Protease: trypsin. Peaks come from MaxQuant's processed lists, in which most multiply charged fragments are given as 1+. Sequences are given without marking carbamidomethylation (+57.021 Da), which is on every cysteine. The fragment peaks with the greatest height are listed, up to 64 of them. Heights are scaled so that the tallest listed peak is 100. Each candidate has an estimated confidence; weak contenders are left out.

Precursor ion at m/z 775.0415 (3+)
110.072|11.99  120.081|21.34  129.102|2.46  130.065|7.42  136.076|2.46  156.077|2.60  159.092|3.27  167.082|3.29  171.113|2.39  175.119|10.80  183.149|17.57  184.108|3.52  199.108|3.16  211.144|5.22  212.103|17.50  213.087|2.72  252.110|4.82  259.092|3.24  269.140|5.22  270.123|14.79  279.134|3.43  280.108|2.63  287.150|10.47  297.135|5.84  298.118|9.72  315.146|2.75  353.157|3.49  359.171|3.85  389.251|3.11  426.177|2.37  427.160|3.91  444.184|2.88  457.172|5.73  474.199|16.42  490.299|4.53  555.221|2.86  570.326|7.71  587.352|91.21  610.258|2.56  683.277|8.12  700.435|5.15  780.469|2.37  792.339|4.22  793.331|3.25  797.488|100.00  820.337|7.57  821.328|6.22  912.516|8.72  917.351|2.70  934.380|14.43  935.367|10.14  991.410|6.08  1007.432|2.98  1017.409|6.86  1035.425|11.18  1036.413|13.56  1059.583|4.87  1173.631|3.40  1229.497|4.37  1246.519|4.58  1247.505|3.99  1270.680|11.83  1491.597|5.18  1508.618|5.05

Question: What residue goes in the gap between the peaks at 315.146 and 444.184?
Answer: gap=129.038; residue=glutamate (E); residue mass=129.043

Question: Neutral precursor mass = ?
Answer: That works out to 2322.103 Da: (m/z − 1.00728) × 3.

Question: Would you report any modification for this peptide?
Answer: None.

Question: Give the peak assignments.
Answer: 175.12 y1 | 389.25 y3 | 490.30 y4 | 587.35 y5 | 700.44 y6 | 797.49 y7 | 912.52 y8 | 1059.58 y9 | 1173.63 y10 | 1270.68 y11 | 315.15 b2 | 444.18 b3 | 570.33 y5-NH3 | 780.47 y7-NH3 | 297.14 b2-H2O | 298.12 b2-NH3 | 426.18 b3-H2O | 427.16 b3-NH3 | 555.22 b4-H2O | 683.28 b5-H2O | 820.34 b6-H2O | 821.33 b6-NH3 | 934.38 b7-H2O | 935.37 b7-NH3 | 1035.43 b8-H2O | 1036.41 b8-NH3 | 1246.52 b10-H2O | 1247.51 b10-NH3 | 1508.62 b12-H2O | 287.15 a2 | 171.11 int. TP-CO | 183.15 int. PI-CO | 184.11 int. PN-CO | 199.11 int. TP | 211.14 int. PI | 212.10 int. PN | 213.09 int. DP | 252.11 int. HN | 259.09 int. EE | 353.16 int. HNT | 359.17 int. PNF | 474.20 int. PNFD | 110.07 imm H | 120.08 imm F | 159.09 imm W

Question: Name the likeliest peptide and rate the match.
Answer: QWEEQHNTPNFDPIPTLTR, 0.99

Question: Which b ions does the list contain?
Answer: b2 and b3.

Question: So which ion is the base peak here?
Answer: The m/z 797.488 peak is y7, meaning the last 7 residues (PIPTLTR), charge 1+.

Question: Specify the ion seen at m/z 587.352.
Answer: At m/z 587.352: y5, corresponding to the last 5 residues (PTLTR), charge 1+.